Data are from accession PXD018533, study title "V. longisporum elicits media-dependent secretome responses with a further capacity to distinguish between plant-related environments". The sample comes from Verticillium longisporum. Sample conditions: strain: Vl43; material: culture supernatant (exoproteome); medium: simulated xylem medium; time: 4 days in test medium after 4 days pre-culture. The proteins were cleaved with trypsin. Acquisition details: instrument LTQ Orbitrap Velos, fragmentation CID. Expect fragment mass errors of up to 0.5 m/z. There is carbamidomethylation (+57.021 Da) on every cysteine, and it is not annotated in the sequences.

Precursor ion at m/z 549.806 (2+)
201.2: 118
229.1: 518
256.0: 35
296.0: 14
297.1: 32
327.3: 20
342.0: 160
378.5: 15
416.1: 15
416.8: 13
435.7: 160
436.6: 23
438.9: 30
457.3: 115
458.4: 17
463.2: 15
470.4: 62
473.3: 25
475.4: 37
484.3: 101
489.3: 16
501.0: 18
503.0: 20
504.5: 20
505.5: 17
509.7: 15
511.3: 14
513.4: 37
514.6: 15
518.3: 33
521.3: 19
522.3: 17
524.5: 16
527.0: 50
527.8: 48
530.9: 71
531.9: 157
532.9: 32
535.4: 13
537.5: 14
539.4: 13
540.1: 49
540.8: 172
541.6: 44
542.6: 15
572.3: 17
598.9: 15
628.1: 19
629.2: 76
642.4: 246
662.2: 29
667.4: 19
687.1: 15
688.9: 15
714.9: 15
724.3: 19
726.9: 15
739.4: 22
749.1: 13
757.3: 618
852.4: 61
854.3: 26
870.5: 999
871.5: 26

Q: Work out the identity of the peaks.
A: 201.2: a2, 229.1: y2 or b2, 342.0: y3 or b3, 435.7: y8^2 or b8^2, 457.3: b4, 458.4: b4+i, 470.4: y4, 484.3: b9^2, 540.8: parent-18^2, 629.2: b6, 642.4: y6, 757.3: y7 or b7, 870.5: y8, 871.5: y8+i

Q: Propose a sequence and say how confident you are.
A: DLLDDGKLPL
Posterior probability: 99%

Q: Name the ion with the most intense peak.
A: The ion y8 accounts for m/z 870.5: the last 8 residues (LDDGKLPL), charge 1+.